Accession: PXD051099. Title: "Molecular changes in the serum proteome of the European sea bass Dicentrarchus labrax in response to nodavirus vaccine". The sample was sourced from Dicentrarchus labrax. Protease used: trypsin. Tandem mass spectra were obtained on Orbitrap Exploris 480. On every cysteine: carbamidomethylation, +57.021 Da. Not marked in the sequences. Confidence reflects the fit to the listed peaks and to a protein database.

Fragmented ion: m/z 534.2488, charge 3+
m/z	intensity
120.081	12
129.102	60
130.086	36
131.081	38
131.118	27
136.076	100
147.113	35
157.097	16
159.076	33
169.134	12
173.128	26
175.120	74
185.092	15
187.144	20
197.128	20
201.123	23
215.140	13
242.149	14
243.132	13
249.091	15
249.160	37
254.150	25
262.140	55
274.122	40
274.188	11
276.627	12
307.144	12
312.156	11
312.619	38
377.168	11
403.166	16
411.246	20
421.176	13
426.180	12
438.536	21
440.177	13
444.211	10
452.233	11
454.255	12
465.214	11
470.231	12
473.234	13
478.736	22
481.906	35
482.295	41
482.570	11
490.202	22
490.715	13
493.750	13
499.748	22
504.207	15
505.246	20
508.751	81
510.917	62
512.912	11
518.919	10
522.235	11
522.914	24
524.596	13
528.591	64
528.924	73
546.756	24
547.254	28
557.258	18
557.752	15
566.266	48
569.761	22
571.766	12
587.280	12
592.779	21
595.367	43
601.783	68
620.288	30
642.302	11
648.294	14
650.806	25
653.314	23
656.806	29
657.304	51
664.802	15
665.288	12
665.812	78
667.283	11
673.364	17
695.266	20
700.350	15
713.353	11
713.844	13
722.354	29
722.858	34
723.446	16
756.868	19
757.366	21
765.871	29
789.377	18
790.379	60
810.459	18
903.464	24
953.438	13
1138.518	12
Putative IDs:
  M[Oxidation]TLTGQYHYLDDK, 0.99
Mods: oxidation on M1
Elemental formula: C70H105N17O24S
Calculated monoisotopic mass: 1599.7239 Da
Mass error: +0.4 ppm
From protein: Angiotensinogen (agt, A0A8C4E112)
Species: Dicentrarchus labrax
Measured neutral mass: 1599.725 Da
Order not shown by the fragments: M1-T2, G5-Q6, Y9-L10
Peaks accounted for: 147.113 -> y(1) | 262.140 -> y(2) | 377.168 -> y(3) | 653.314 -> y(5) | 790.379 -> y(6) | 953.438 -> y(7) | 1138.518 -> y(9) | 569.761 -> y(9)^2+ | 620.288 -> y(10)^2+ | 249.091 -> b(2) | 129.102 -> y(1)-H2O | 130.086 -> y(1)-NH3 | 185.092 -> b(2)-CH4SO | 136.076 -> imm. Y